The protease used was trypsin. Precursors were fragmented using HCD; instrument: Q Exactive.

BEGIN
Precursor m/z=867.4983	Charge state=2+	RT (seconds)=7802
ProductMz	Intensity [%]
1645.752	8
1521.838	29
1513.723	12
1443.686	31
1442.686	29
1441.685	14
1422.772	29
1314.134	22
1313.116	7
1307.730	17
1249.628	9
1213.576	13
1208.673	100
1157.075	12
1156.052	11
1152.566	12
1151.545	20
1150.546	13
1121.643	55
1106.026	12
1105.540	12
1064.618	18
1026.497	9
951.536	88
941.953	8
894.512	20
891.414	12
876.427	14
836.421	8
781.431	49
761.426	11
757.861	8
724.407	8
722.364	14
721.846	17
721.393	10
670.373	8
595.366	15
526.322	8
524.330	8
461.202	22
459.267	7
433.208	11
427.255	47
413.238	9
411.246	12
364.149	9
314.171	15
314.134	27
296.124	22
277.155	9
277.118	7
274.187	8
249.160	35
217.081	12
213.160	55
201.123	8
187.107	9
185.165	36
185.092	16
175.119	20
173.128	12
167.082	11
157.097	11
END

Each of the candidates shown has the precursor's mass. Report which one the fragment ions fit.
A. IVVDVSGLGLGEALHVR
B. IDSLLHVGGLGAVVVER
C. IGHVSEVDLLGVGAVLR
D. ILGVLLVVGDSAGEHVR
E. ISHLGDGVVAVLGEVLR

A

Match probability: 99%
Matched peaks: 175.119: y1; 185.165: a2; 187.107: internal VS; 213.160: b2; 274.187: y2; 314.171: internal VVD; 411.246: y3; 413.238: internal VVDV; 427.255: b4; 524.330: y4; 526.322: b5; 595.366: y5; 670.373: b7; 724.407: y6; 761.426: y15++; 781.431: y7; 894.512: y8; 951.536: y9; 1064.618: y10; 1121.643: y11; 1208.673: y12; 1307.730: y13; 1422.772: y14; 1521.838: y15